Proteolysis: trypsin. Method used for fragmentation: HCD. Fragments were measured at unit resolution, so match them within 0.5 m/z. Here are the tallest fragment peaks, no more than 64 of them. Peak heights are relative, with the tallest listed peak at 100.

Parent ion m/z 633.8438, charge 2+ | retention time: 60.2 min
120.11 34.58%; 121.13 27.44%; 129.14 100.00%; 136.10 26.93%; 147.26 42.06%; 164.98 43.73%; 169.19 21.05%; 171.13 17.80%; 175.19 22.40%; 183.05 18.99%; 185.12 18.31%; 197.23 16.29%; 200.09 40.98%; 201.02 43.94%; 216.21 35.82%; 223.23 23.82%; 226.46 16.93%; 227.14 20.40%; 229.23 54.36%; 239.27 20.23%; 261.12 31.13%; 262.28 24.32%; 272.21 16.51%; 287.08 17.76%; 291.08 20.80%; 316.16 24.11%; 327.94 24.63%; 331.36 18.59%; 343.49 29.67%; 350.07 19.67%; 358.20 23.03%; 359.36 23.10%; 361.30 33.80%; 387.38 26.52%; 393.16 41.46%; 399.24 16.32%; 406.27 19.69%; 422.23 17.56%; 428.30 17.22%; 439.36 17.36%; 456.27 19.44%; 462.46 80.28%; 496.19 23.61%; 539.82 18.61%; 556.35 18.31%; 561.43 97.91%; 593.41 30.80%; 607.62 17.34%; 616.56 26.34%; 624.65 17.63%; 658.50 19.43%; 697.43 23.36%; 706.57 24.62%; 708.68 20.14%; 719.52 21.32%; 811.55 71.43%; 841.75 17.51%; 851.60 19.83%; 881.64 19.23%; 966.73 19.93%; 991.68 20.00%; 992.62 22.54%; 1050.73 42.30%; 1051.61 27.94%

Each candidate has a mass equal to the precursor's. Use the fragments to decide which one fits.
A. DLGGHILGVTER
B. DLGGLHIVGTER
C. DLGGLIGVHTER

B, DLGGLHIVGTER.

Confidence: almost certain, 99%
Fragment ions:
175.19 → y1
229.23 → b2
428.30 → a5
456.27 → b5
462.46 → y4
561.43 → y5
593.41 → b6
706.57 → b7
811.55 → y7